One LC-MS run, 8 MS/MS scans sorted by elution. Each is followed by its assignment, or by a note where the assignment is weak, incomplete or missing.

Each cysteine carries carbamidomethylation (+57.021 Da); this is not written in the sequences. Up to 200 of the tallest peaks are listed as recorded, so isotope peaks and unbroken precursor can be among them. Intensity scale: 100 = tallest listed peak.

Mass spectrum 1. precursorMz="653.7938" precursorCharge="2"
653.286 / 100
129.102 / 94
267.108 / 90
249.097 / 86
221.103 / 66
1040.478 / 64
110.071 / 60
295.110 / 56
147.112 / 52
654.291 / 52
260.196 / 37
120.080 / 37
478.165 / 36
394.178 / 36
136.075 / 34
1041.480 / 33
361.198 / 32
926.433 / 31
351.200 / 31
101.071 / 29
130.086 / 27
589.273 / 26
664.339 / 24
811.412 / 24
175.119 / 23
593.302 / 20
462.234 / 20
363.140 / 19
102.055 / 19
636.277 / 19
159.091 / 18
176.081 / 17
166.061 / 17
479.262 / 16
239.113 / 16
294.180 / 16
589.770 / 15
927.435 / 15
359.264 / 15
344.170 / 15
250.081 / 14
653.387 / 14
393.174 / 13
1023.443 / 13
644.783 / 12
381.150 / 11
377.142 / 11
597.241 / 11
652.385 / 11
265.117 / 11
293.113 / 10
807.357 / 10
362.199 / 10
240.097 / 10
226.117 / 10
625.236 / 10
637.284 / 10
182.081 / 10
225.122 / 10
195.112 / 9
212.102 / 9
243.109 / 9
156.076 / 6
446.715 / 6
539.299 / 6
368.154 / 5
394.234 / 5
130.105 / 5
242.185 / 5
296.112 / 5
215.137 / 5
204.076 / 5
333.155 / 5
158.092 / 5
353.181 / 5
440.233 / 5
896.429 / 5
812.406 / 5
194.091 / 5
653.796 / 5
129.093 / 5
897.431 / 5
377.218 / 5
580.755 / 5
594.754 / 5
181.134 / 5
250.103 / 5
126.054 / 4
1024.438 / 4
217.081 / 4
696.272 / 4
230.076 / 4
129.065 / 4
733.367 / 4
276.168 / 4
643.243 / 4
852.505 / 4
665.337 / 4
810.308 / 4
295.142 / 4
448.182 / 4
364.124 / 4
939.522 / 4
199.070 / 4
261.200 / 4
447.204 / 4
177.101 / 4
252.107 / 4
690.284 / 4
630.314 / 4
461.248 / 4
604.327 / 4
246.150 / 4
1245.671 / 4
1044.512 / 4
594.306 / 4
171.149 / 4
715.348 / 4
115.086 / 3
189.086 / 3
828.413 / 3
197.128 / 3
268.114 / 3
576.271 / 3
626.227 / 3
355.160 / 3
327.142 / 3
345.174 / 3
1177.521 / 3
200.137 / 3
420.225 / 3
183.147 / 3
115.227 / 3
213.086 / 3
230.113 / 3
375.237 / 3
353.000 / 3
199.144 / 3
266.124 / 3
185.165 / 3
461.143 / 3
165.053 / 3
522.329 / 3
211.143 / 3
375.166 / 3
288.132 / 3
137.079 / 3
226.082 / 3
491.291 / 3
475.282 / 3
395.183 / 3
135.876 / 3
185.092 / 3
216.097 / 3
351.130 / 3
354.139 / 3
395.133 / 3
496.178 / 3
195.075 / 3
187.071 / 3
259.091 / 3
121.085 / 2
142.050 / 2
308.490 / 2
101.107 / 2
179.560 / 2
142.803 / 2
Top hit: unidentified

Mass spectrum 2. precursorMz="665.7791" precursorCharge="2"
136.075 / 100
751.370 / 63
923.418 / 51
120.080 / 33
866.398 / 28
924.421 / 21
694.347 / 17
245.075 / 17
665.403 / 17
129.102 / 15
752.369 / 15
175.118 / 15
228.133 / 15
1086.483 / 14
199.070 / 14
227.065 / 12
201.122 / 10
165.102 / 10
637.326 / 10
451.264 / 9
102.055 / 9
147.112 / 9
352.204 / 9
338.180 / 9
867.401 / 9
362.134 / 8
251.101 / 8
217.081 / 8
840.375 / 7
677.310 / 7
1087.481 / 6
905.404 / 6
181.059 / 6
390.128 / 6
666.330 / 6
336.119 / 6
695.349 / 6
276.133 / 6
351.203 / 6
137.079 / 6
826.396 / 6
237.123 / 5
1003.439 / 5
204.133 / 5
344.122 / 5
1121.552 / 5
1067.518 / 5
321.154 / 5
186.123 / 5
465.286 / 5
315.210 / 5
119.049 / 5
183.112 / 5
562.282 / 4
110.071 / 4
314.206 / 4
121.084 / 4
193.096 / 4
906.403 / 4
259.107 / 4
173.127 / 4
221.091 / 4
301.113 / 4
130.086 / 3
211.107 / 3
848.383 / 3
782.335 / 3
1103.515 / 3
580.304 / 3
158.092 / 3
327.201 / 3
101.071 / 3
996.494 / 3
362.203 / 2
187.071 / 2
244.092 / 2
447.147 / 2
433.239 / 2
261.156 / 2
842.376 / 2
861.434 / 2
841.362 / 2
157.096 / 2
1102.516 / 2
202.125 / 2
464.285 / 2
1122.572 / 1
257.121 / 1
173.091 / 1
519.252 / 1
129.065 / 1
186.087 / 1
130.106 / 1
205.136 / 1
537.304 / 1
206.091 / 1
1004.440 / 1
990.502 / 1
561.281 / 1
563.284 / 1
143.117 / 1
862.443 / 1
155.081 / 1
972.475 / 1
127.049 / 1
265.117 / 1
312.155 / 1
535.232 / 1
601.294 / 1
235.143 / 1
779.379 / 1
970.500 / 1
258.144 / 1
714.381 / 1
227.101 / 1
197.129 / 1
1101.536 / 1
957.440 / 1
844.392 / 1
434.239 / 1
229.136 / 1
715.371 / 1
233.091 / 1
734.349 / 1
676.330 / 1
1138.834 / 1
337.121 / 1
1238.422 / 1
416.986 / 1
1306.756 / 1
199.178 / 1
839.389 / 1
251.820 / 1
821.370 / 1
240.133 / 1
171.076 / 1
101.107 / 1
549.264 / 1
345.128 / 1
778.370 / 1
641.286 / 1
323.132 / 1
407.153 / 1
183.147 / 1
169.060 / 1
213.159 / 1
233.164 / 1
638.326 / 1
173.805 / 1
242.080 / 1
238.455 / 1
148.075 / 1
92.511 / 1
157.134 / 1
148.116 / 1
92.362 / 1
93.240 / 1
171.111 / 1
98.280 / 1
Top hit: EDYGN(+0.98)GGGEIYR
Reliability: 99%
Other possibilities: none close
Modified residues: deamidation on N5; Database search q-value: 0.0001
Interpreted peaks: 102.055 a1, 136.075 imm. Y, 137.079 imm. Y M+1, 158.092 y1-NH3, 169.060 int GE-H2O, 175.118 y1, 187.071 int GE, 193.096 int YG-CO, 217.081 a2, 221.091 int YG, 227.065 b2-H2O, 244.092 int GGE, 245.075 b2, 301.113 int GGGE, 321.154 y2-NH3, 336.119 int DYG, 337.121 int DYG M+1, 338.180 y2, 390.128 b3-H2O, 447.147 b4-H2O, 451.264 y3, 535.232 y10-NH3(2+), 580.304 y4, 637.326 y5, 638.326 y5 M+1, 676.330 y6-H2O, 694.347 y6, 695.349 y6 M+1, 734.349 y7-NH3, 751.370 y7, 752.369 y7 M+1, 848.383 y8-H2O, 866.398 y8, 867.401 y8 M+1, 905.404 y9-H2O, 906.403 y9-H2O M+1, 923.418 y9, 924.421 y9 M+1, 1086.483 y10, 1087.481 y10 M+1

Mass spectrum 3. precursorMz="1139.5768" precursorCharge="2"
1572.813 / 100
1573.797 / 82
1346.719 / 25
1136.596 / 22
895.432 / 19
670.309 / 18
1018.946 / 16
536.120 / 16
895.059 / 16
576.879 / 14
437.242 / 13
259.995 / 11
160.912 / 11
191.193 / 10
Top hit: TSNVTTTPEPIIQSGTTSDISK picked at isotope +1
Reliability: 60%
Other possibilities: none close
Interpreted peaks: 437.242 int PEPI, 895.432 y9, 1136.596 y11, 1346.719 y13, 1572.813 y15

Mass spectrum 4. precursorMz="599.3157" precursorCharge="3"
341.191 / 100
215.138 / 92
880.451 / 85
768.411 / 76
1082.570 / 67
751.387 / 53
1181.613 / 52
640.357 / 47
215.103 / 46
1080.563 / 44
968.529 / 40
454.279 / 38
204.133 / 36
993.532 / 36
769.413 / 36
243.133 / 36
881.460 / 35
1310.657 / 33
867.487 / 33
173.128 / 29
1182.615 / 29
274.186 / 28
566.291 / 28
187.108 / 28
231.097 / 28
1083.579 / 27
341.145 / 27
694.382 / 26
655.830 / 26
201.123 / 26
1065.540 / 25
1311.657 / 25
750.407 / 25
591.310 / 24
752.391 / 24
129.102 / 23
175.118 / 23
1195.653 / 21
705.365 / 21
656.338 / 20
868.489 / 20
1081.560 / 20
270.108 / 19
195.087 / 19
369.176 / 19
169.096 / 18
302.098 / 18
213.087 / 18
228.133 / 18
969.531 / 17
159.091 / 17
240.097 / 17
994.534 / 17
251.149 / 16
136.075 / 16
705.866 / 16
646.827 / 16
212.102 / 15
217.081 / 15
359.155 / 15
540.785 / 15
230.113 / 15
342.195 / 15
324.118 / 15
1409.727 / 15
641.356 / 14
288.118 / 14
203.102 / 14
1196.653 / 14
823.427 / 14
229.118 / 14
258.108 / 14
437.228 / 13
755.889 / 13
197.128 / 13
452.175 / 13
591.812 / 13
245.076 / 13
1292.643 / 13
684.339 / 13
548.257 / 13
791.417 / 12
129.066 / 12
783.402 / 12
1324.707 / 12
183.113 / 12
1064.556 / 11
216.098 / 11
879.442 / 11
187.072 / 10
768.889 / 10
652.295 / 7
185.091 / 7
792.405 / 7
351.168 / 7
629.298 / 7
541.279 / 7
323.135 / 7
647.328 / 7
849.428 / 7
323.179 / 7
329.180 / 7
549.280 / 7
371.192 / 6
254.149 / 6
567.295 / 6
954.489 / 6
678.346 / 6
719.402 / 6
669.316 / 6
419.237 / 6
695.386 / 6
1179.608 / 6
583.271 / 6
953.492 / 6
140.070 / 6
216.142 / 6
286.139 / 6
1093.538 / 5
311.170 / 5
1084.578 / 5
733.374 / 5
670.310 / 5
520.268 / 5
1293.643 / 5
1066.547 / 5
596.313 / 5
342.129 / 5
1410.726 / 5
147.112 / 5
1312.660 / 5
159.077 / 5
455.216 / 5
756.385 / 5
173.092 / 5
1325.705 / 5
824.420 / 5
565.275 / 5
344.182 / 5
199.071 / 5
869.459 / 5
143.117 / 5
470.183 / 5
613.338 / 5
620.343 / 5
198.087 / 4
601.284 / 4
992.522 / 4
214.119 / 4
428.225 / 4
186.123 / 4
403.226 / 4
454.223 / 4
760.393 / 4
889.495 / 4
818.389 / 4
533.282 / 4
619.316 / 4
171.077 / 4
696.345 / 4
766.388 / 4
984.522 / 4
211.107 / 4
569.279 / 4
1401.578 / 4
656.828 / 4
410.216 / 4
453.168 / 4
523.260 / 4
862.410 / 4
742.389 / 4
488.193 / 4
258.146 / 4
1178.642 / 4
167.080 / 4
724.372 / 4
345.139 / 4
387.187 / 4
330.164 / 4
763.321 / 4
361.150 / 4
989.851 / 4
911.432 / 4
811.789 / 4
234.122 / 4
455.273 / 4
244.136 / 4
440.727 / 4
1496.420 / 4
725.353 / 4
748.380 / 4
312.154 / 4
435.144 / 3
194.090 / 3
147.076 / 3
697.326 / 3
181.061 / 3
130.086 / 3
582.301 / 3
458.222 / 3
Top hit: IEQTEINTVQWLHGK
Reliability: 99%
Other possibilities: none close
Modified residues: none; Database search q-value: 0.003
Interpreted peaks: 129.102 y1-H2O, 130.086 y1-NH3, 147.112 y1, 159.091 imm. W, 186.123 y2-H2O, 187.108 y2-NH3, 204.133 y2, 215.138 a2, 216.142 a2 M+1, 243.133 b2, 244.136 b2 M+1, 311.170 int INT-H2O, 323.179 y3-H2O, 329.180 int INT, 341.145 int EQT-H2O, 341.191 y3, 342.195 y3 M+1, 344.182 int TEI, 359.155 int EQT, 371.192 b3, 428.225 int QWL, 437.228 int WLH, 454.223 b4-H2O, 454.279 y4, 455.216 b4-NH3, 458.222 int TEIN, 533.282 y9-NH3(2+), 583.271 b5-H2O, 601.284 b5, 640.357 y5, 641.356 y5 M+1, 696.345 b6-H2O, 751.387 y6-NH3, 752.391 y6-NH3 M+1, 768.411 y6, 768.889 y13-NH3(2+), 769.413 y6 M+1, 867.487 y7, 868.489 y7 M+1, 911.432 b8-H2O, 968.529 y8, 969.531 y8 M+1, 1064.556 y9-H2O, 1065.540 y9-NH3, 1066.547 y9-NH3 M+1, 1082.570 y9, 1083.579 y9 M+1, 1084.578 y9 M+2, 1178.642 y10-NH3, 1195.653 y10, 1196.653 y10 M+1, 1324.707 y11, 1325.705 y11 M+1

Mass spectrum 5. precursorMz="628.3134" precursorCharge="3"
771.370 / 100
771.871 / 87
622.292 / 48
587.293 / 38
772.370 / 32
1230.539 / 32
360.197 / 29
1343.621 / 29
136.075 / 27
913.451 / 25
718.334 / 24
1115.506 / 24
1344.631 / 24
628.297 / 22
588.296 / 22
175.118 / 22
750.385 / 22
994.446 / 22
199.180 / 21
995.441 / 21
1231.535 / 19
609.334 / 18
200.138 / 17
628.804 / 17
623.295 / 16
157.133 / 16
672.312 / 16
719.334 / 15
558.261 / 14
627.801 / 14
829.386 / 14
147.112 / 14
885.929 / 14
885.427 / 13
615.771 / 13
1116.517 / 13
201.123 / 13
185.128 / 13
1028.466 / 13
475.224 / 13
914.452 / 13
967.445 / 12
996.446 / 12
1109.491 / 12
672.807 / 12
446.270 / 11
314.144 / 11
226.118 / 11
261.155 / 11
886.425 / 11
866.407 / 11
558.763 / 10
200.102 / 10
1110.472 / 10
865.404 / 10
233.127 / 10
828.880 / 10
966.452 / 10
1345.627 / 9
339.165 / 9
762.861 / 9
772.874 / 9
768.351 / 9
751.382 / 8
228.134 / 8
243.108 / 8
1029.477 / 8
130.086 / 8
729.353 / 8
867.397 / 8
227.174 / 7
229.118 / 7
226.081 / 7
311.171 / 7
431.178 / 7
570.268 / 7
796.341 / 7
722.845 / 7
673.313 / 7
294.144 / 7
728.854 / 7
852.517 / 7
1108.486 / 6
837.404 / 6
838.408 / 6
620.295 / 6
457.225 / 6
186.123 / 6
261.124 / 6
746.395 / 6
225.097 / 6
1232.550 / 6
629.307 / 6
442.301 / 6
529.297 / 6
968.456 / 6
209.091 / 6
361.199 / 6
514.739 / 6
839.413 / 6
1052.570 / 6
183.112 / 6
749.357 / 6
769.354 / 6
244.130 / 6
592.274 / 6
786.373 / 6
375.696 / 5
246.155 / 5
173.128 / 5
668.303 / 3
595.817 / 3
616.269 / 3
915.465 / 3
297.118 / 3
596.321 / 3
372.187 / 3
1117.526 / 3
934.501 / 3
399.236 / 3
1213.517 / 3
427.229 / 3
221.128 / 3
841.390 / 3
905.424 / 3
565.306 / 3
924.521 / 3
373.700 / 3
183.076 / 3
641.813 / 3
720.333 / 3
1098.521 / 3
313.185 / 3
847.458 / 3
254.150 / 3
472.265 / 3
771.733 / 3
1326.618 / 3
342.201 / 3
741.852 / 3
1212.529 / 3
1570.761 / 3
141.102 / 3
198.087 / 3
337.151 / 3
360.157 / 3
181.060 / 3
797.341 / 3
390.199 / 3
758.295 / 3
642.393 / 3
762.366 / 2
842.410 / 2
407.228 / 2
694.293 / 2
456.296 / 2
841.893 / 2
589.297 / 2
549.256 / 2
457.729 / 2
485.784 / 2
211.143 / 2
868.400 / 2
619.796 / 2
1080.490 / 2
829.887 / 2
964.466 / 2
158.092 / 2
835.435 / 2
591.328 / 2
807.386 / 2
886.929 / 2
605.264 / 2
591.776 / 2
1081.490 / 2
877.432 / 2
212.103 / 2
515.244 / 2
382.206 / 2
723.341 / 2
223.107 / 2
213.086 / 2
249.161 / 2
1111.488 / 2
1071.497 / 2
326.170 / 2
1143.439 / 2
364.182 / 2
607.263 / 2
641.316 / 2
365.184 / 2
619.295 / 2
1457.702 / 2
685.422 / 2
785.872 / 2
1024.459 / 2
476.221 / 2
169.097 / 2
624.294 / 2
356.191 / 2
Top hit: ILDPYVVGEEHYTVAR and a sodium ion in place of a proton (+21.982 Da), position not fixed by the fragments
Reliability: 90%
Other possibilities: none close
Interpreted peaks: 136.075 imm. Y, 158.092 y1-NH3, 175.118 y1, 199.180 a2, 227.174 b2, 246.155 y2, 326.170 int LDP, 342.201 b3, 373.700 y6(2+), 446.270 y4, 591.328 y5-H2O, 591.776 y10(2+), 609.334 y5, 641.316 y11(2+), 641.813 y11(2+) M+1, 722.845 y12(2+), 723.341 y12(2+) M+1, 746.395 y6, 762.366 y13-H2O(2+), 762.861 y13-NH3(2+), 771.370 y13(2+), 771.871 y13(2+) M+1, 772.370 y13(2+) M+2, 772.874 y13(2+) M+3, 828.880 y14(2+), 829.386 y14(2+) M+1, 829.887 y14(2+) M+2, 885.427 y15(2+), 885.929 y15(2+) M+1, 886.425 y15(2+) M+2, 886.929 y15(2+) M+3

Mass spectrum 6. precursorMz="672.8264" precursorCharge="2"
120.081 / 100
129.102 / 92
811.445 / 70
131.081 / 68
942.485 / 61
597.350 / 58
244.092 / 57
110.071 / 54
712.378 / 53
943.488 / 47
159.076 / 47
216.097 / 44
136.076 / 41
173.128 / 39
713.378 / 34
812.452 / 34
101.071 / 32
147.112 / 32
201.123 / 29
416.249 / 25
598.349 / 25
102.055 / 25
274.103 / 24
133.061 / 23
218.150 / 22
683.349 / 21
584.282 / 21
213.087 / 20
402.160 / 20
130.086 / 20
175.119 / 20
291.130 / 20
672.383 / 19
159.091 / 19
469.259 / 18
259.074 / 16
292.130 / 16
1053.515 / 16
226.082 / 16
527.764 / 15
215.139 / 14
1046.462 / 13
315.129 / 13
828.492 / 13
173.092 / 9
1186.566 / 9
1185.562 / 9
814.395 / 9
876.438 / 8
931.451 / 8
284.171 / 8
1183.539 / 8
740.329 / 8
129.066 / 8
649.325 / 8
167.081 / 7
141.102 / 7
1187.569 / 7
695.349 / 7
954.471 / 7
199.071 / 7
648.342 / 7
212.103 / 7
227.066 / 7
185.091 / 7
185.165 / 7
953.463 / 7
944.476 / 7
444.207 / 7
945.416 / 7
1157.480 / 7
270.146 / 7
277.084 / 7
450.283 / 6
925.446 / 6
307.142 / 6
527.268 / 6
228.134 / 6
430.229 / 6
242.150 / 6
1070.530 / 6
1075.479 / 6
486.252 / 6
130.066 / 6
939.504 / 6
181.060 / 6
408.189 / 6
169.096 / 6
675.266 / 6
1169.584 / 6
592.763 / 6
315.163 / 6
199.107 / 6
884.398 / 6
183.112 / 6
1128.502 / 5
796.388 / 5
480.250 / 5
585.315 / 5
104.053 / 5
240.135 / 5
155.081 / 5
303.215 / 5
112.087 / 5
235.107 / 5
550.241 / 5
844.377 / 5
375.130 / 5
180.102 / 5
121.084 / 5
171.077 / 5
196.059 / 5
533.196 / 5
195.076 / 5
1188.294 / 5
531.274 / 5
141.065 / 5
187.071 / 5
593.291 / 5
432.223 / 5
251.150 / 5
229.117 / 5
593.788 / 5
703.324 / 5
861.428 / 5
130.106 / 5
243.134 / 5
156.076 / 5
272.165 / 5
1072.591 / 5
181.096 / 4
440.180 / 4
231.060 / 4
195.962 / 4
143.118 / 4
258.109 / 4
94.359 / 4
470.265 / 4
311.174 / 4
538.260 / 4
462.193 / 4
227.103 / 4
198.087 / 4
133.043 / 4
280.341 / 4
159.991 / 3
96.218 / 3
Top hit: SADQMVDFFRK picked at isotope +1
Reliability: 99%
Other possibilities: none close
Modified residues: none; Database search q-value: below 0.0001
Interpreted peaks: 101.071 imm. Q, 104.053 imm. M, 112.087 imm. R-NH3, 120.081 imm. F, 121.084 imm. F M+1, 129.102 y1-H2O, 130.086 y1-NH3, 130.106 y1-H2O M+1, 131.081 a2, 141.065 b2-H2O, 147.112 y1, 159.076 b2, 274.103 b3, 303.215 y2, 315.129 int ADQ, 375.130 int DQM, 402.160 b4, 450.283 y3, 527.268 y8-NH3(2+), 533.196 b5, 584.282 y9-H2O(2+), 593.291 y9(2+), 593.788 y9(2+) M+1, 597.350 y4, 598.349 y4 M+1, 695.349 y5-NH3, 712.378 y5, 713.378 y5 M+1, 811.445 y6, 812.452 y6 M+1, 942.485 y7, 943.488 y7 M+1, 1053.515 y8-NH3, 1185.562 y9, 1186.566 y9 M+1, 1187.569 y9 M+2

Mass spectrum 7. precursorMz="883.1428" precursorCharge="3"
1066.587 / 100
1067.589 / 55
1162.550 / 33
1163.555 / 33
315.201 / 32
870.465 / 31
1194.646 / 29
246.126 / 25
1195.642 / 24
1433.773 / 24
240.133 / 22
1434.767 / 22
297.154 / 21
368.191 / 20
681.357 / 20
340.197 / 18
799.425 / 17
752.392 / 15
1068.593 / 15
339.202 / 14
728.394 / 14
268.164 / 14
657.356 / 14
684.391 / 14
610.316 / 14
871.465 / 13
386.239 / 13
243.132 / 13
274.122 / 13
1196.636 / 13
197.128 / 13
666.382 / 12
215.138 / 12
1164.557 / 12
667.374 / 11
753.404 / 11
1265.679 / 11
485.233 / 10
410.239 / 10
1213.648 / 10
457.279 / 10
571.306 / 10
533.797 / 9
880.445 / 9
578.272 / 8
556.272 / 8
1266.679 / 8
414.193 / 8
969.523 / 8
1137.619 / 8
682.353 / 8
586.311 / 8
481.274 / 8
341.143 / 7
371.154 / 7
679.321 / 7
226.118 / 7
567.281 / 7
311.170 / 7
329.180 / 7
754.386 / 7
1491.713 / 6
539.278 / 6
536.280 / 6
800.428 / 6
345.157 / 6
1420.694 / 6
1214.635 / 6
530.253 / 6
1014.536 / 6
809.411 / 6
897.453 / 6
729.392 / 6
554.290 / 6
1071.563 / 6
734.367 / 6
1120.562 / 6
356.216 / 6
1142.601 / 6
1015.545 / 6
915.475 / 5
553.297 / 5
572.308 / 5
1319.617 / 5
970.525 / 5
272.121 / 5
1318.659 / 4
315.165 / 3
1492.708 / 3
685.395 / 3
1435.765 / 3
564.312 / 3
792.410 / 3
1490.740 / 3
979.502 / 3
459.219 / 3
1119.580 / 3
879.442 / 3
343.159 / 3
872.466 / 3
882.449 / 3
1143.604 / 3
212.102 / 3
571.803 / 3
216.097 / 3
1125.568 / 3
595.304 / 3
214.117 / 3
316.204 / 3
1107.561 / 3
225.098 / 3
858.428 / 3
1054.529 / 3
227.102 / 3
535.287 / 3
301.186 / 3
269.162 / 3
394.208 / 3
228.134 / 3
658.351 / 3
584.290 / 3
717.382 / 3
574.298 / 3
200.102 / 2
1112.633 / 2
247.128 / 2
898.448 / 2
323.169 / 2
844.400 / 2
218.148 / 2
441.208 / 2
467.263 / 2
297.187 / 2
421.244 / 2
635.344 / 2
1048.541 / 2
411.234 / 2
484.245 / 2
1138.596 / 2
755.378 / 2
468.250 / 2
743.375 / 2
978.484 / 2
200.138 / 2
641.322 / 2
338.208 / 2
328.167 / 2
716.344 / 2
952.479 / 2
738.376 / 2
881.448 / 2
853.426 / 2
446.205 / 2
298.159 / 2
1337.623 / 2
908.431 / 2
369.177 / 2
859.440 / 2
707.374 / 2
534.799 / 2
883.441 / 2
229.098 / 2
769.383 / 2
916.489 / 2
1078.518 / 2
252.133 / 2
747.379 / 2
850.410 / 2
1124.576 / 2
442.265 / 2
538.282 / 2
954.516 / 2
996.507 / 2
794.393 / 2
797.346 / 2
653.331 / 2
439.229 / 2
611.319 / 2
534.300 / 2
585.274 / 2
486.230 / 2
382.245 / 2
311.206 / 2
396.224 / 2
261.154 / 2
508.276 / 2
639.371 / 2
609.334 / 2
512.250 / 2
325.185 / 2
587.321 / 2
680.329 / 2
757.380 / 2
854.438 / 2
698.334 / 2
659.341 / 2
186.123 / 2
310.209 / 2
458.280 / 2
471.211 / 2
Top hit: no confident match

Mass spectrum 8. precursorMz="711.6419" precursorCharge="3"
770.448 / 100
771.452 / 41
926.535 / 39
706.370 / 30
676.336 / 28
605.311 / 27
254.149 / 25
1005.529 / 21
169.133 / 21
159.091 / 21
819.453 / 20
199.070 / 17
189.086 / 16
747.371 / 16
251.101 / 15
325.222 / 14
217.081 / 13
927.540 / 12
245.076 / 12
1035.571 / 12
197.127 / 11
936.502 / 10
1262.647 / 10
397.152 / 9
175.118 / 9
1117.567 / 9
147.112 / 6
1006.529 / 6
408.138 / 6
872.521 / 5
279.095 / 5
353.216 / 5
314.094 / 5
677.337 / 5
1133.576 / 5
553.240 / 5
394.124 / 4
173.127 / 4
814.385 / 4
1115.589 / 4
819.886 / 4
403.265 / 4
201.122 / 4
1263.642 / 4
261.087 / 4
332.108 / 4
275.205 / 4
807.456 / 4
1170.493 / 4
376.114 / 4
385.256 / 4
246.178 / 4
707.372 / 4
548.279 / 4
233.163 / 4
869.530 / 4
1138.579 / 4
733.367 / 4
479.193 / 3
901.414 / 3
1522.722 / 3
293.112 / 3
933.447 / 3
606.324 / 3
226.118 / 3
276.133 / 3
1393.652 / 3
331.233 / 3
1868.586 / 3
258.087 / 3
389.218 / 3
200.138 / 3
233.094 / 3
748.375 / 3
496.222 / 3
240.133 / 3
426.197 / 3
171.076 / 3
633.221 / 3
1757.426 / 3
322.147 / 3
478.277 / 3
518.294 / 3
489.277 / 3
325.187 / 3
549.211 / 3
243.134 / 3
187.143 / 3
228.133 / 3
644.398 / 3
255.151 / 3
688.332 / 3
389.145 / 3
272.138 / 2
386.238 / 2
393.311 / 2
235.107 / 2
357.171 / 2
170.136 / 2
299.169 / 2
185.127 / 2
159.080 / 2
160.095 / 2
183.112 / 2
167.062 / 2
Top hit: DTDYDEMEQWLTSDQKK picked at isotope +1
Reliability: 99%
Other possibilities: none close
Modified residues: none; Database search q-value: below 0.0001
Interpreted peaks: 147.112 y1, 159.091 imm. W, 160.095 imm. W M+1, 189.086 a2, 199.070 b2-H2O, 217.081 b2, 275.205 y2, 314.094 b3-H2O, 332.108 b3, 376.114 int DEM, 385.256 y3-H2O, 386.238 y3-NH3, 389.145 int MEQ, 394.124 int DYD, 403.265 y3, 408.138 int YDE, 518.294 y4, 605.311 y5, 688.332 y11-H2O(2+), 706.370 y6, 707.372 y6 M+1, 819.453 y7, 1005.529 y8, 1006.529 y8 M+1, 1115.589 y9-H2O, 1133.576 y9, 1262.647 y10, 1263.642 y10 M+1, 1393.652 y11, 1522.722 y12

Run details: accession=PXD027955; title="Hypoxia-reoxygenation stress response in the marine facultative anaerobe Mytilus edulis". The origin of the sample is Mytilus edulis. Experimental condition: material: digestive gland mitochondria; extract: phosphoprotein enrichment; treatment: normoxic control. Proteins were cut into peptides with trypsin. What were the spectra measured on? Q Exactive.